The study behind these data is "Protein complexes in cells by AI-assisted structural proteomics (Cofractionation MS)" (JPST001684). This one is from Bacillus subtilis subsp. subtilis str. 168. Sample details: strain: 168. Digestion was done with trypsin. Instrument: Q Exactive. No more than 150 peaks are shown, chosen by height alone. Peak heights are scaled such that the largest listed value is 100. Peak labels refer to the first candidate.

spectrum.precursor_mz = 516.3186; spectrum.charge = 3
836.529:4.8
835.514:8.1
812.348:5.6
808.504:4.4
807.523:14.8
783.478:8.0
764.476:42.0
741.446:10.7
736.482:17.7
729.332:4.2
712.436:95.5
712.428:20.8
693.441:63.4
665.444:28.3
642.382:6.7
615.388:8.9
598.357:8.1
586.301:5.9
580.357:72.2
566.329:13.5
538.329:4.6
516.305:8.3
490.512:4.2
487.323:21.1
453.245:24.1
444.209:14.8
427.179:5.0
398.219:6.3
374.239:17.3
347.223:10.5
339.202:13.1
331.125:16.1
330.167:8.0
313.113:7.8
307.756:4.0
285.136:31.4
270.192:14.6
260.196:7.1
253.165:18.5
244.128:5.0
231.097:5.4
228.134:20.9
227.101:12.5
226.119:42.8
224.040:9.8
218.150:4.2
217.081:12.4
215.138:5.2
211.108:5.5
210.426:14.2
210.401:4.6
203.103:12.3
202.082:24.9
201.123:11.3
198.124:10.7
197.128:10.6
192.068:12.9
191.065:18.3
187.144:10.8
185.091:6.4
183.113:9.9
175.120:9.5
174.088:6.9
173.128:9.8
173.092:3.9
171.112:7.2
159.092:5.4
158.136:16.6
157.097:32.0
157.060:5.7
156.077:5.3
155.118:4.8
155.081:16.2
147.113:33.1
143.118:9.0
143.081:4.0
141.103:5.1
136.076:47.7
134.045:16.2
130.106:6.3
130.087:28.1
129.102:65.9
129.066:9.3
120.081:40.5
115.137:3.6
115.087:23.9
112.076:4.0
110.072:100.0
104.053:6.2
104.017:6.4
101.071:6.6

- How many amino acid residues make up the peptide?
  15 residues in total.

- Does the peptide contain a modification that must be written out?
  None.

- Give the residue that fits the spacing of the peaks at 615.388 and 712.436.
  Between the peaks lies a gap of 97.048, matching proline (P), for which the residue mass is 97.053.

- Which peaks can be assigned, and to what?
  147.113 = y_1 +K | 260.196 = y_2 +I | 374.239 = y_3 +N | 487.323 = y_4 +I | 615.388 = y_5 +Q | 712.436 = y_6 +P | 783.478 = y_7 +A | 270.192 = b_2 +LR | 580.357 = b_6 | 693.441 = b_7 +L | 347.223 = b_7^2 | 764.476 = b_8 +A | 835.514 = b_9 +A | 129.102 = y_1-H2O | 130.087 = y_1-NH3 | 598.357 = y_5-NH3 | 253.165 = b_2-NH3 | 175.120 = b_3-H2O^2 | 665.444 = a_7 | 736.482 = a_8 | 807.523 = a_9 | 339.202 = internal-PQI | 453.245 = internal-PQIN | 566.329 = internal-PQINI | 101.071 = imm. Q | 130.106 = y_1-H2O isotope

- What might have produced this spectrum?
    LRPGVGLAAPQINIK: high, 99%